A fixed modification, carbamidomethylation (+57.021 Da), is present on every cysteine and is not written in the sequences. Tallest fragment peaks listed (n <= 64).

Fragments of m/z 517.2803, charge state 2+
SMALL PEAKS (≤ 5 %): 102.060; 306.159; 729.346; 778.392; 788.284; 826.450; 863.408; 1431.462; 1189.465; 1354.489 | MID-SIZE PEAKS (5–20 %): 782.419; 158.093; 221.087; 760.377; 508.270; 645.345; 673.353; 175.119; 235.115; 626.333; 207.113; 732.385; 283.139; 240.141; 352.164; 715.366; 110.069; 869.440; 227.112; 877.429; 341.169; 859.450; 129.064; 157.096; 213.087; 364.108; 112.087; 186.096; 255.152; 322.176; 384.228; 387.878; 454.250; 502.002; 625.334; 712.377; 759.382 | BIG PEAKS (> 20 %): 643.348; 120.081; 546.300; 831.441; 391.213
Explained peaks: 175.119 = y1 +R, 546.300 = y5, 643.348 = y6 +P, 322.176 = y6(2+), 391.213 = b3 +FSR, 673.353 = b6 +PGQ, 760.377 = b7 +S, 859.450 = b8 +V, 158.093 = y1-NH3, 625.334 = y6-H2O, 626.333 = y6-NH3, 782.419 = y7-NH3, 207.113 = a2, 645.345 = a6, 732.385 = a7, 508.270 = parent-H2O(2+), 283.139 = int(PGQ), 112.087 = immonium R-NH3, 120.081 = immonium F
Best hit: FSRPGQSVR, 0.99
Modifications: none | Formula: C44H72N16O13 | Monoisotopic mass: 1032.5465 Da | Explained intensity: 62% | Bonds covered: 5 of 8 | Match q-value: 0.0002 | Protein match: Zonadhesin (ZAN, P57999) | Observed mass: 1032.546 Da | Order taken from the database: F1-R3, G5-Q6

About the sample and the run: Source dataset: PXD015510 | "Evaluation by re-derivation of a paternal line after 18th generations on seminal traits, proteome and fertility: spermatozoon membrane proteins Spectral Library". The sample was sourced from Oryctolagus cuniculus cuniculus. Experimental condition: strain: paternal line R; material: spermatozoa. Enzyme: trypsin. The spectra were recorded on TripleTOF 5600.